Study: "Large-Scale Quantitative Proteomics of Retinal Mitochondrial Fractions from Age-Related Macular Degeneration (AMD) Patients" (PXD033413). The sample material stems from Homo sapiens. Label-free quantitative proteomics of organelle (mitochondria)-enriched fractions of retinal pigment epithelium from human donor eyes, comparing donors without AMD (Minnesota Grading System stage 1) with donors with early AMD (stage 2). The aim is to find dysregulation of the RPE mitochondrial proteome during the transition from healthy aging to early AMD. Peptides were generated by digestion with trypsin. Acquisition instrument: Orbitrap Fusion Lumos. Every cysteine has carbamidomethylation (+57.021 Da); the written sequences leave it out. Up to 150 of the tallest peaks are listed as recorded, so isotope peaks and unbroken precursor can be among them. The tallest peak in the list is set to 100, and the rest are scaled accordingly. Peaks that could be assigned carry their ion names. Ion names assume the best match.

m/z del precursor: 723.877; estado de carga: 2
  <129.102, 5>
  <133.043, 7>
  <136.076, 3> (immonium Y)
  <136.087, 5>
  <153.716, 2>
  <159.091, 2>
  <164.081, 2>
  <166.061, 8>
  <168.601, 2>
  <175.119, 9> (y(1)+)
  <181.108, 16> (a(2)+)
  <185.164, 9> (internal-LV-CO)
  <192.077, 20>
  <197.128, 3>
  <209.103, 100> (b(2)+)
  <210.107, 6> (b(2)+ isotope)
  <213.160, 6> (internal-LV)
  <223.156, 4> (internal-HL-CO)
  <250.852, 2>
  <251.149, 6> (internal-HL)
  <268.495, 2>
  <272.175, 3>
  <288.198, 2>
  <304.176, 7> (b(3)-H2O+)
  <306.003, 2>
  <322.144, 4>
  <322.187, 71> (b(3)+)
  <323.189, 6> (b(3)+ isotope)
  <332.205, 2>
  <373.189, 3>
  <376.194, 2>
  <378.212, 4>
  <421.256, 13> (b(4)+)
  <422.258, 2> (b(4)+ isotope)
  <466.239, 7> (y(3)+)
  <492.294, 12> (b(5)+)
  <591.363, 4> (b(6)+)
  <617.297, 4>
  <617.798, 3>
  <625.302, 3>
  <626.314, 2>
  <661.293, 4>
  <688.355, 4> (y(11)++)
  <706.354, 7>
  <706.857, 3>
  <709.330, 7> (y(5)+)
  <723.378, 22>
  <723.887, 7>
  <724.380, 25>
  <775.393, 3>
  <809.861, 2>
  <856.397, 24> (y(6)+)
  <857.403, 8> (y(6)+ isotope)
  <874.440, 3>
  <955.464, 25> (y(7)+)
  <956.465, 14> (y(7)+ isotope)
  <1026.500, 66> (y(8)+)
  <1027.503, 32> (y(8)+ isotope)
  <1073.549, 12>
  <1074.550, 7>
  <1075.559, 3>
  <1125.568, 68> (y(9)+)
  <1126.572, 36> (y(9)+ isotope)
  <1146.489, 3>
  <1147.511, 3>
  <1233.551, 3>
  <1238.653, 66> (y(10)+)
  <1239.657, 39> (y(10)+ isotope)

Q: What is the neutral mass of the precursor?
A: The value is 1445.739 Da, the product of (m/z − 1.00728) and 2.

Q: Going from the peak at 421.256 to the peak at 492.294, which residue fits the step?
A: The difference is 71.038, which corresponds to alanine (A), residue mass 71.037.

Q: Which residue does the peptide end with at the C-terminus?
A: Arginine, R.

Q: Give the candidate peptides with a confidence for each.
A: AHLVAVFNEYQR (99%)

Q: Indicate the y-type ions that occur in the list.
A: y1, y3, y5, y6, y7, y8, y9, y10 and y11.